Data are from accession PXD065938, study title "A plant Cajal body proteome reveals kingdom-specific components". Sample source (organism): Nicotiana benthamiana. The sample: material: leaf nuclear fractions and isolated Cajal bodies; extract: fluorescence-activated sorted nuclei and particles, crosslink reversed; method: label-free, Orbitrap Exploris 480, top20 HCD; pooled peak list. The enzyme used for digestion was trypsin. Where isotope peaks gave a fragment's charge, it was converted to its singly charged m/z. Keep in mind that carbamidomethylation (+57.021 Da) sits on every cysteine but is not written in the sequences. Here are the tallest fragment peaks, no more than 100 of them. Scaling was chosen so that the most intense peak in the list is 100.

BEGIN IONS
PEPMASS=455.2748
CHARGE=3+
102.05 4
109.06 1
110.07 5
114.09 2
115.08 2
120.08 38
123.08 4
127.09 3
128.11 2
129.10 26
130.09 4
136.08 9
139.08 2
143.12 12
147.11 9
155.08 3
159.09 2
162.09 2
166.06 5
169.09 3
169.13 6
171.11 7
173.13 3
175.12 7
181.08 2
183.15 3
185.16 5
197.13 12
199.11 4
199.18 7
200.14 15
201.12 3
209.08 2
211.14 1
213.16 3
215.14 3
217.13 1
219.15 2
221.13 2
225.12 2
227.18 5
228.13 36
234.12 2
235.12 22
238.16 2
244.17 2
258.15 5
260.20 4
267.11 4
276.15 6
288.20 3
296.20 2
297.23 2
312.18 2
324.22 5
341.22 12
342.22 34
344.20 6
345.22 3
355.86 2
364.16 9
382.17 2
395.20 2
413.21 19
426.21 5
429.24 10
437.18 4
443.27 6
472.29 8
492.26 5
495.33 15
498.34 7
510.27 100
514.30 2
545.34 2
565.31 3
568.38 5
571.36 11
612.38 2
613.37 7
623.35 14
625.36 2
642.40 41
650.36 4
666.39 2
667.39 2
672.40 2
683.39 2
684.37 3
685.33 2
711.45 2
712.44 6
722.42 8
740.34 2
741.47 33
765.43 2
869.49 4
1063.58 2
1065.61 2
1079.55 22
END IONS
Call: GIKPVFVIPHEK (99%)
Elemental formula: C66H106N16O15
Calculated monoisotopic mass: 1362.8024 Da
Mass error: +0.2 ppm
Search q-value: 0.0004
Measured neutral mass: 1362.803 Da
Assignments: 510.27 -> y4; 642.40 -> b6; 120.08 -> immonium F; 741.47 -> b7; 129.10 -> y1-H2O; 235.12 -> int PH; 413.21 -> y3; 495.33 -> b5; 623.35 -> y5; 143.12 -> a2; 197.13 -> int PV; 364.16 -> int PHE; 147.11 -> y1; 722.42 -> y6; 472.29 -> int KPVF; 171.11 -> b2; 169.13 -> int PV-CO; 443.27 -> int PVFV; 344.20 -> int PVF; 276.15 -> y2; 258.15 -> y2-H2O; 185.16 -> int VI-CO; 110.07 -> immonium H; 492.26 -> y4-H2O; 869.49 -> y7; 267.11 -> int HE; 130.09 -> y1-NH3; 102.05 -> immonium E; 183.15 -> int IP-CO; 213.16 -> int VI; 395.20 -> y3-H2O; 1065.61 -> y9; 312.18 -> y5 2+; 625.36 -> b6-NH3; 211.14 -> int IP